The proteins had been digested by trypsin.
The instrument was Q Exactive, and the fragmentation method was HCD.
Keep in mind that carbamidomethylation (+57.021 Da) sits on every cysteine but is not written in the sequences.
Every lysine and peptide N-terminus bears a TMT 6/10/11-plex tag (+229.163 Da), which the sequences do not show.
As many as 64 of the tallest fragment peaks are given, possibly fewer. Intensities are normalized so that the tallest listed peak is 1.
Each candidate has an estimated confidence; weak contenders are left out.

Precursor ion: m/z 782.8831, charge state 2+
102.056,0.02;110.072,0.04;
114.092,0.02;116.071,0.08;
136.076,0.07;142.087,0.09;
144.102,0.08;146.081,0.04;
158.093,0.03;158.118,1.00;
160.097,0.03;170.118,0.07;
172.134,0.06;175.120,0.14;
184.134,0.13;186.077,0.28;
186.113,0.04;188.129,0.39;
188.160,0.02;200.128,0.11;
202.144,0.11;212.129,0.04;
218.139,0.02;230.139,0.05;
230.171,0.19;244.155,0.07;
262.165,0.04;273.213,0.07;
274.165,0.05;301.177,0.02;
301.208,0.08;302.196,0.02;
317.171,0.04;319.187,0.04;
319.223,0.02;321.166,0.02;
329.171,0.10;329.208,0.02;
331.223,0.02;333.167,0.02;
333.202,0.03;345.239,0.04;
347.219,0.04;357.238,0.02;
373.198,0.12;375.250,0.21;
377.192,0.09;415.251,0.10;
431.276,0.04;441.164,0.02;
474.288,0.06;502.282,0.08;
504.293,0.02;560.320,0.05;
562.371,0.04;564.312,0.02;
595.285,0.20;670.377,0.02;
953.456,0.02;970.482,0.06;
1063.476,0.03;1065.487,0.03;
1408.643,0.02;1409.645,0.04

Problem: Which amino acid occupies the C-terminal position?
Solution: R, arginine.

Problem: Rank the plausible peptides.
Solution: ANSPANADYQER (0.99)

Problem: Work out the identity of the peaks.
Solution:
- 102.056: Imm-E
- 136.076: Imm-Y
- 158.093: y1-NH3
- 175.120: y1
- 230.171: intact tag
- 273.213: a1
- 301.208: b1
- 415.251: b2
- 474.288: a3
- 502.282: b3
- 595.285: y4
- 670.377: b5
- 953.456: b8-NH3
- 970.482: b8
- 1063.476: y9

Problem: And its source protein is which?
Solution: Isoform 2 of LIM domain-binding protein 3 (Ldb3, Q9JKS4-2), residues 110 to 121 (not unique: other genes encoding it, 1).

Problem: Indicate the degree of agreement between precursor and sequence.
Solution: The deviation from the calculated m/z of 782.8813 is +2.3 ppm.

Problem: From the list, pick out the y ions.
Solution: y1, y4 and y9.